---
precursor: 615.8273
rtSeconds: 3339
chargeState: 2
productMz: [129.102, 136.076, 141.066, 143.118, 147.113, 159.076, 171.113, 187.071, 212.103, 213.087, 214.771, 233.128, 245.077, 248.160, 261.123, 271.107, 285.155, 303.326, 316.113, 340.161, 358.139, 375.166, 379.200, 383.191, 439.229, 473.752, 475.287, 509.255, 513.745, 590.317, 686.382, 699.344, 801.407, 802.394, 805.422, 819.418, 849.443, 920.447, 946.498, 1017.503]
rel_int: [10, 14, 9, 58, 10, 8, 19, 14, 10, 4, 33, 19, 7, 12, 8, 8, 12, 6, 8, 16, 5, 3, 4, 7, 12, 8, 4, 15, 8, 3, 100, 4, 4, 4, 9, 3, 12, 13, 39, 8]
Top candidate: GINPYPNQVTK (confident)
PTMs: none
Chemical formula: C55H87N15O17
Calculated mass: 1229.6404 Da
Error: -0.3 ppm
Matched intensity: 67%
Measured neutral mass: 1229.640 Da
Order taken from the database: G1-I2, P6-N7, Q8-V9
Ions assigned:
* 686.382 = y6
* 143.118 = a2
* 946.498 = y8
* 171.113 = b2
* 233.128 = PY-CO internal
* 340.161 = PNQ internal
* 136.076 = Imm-Y
* 285.155 = b3
* 439.229 = PNQV internal
* 849.443 = y7
* 248.160 = y2
* 212.103 = NP internal
* 129.102 = y1-H2O
* 147.113 = y1
* 473.752 = y8++
* 261.123 = PY internal
* 475.287 = y4
* 699.344 = PYPNQV internal
* 375.166 = NPY internal

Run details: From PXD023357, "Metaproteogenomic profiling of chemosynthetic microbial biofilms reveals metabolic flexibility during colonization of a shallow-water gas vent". Conditions of this sample: organism: microbial mat metagenome (Epsilon- and Gammaproteobacteria); material: filamentous microbial biofilm; setting: shallow-water marine gas vent, about 3 m depth; extract: total protein, Laemmli buffer and urea, in-gel trypsin digest; method: label-free nanoLC-MS/MS, C18, Q Exactive HF, data-dependent acquisition. The digestion used trypsin.